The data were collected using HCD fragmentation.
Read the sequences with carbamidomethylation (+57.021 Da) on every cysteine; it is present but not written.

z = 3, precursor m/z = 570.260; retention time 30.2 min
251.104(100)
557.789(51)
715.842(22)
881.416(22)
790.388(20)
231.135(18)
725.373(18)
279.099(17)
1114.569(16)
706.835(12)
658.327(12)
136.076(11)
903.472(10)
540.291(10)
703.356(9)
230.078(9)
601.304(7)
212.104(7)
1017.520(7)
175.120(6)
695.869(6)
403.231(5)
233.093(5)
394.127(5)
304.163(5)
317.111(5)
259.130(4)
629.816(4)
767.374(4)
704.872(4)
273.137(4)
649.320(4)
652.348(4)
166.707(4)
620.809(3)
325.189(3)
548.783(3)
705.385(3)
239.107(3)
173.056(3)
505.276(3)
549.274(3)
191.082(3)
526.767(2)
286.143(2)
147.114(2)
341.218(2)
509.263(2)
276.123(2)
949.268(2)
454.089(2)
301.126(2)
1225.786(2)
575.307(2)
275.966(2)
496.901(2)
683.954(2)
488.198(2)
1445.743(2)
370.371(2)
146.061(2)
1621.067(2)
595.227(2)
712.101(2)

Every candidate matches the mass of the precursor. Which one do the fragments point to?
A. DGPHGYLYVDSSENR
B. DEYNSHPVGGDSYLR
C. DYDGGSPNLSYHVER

DYDGGSPNLSYHVER, candidate C. A count of matched b and y ions gives 2 for A, 2 for B and 17 for C.

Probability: 0.99
Identified fragments: 136.076 = immonium Y; 173.056 = internal-DG; 175.120 = y1; 212.104 = internal-PN; 230.078 = internal-DGG; 251.104 = a2; 279.099 = b2; 304.163 = y2; 317.111 = internal-DGGS; 325.189 = internal-PNL; 394.127 = b3; 403.231 = y3; 509.263 = y8 2+; 540.291 = y4; 548.783 = y9-H2O 2+; 549.274 = y9-NH3 2+; 557.789 = y9 2+; 601.304 = y10 2+; 620.809 = y11-H2O 2+; 629.816 = y11 2+; 649.320 = y12-H2O 2+; 658.327 = y12 2+; 703.356 = y5; 706.835 = y13-H2O 2+; 715.842 = y13 2+; 790.388 = y6; 903.472 = y7; 1017.520 = y8; 1114.569 = y9